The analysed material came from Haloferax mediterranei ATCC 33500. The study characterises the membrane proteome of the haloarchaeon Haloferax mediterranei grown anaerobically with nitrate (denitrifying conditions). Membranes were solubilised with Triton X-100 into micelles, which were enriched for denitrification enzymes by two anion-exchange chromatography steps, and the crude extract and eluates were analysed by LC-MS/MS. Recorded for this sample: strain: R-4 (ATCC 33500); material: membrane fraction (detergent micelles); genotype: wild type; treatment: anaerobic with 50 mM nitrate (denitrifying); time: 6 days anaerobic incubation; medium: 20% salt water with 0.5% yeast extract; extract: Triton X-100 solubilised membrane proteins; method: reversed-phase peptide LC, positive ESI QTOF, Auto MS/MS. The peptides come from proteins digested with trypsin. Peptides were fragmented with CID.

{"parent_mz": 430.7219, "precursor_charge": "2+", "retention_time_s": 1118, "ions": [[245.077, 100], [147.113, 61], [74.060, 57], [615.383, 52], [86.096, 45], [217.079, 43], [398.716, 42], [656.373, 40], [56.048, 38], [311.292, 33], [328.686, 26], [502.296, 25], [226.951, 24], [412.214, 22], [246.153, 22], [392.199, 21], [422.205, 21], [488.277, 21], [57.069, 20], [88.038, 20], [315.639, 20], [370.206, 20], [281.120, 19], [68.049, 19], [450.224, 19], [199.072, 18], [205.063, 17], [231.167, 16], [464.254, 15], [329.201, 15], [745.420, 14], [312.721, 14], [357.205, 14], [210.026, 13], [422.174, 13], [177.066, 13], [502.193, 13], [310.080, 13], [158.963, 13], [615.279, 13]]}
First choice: M[+15.9949]GPAEIAR (fairly high)
PTMs: oxidation on M1
Formula: C35H61N11O12S
Calculated mass: 859.4222 Da
Intensity explained: 27%
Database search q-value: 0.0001
Neutral mass: 859.429 Da
Stretches of unproven order: P3-A4, A7-R8
Ions assigned:
- immonium L/I, 86.10
- a2+, 177.07
- b2+, 205.06
- y2+, 246.15
- y6++, 328.69
- y7++, 357.21
- precursor-CH4SO++, 398.72
- precursor-NH3++, 422.21
- y4+, 488.28
- b5+, 502.19
- b6+, 615.28
- y6+, 656.37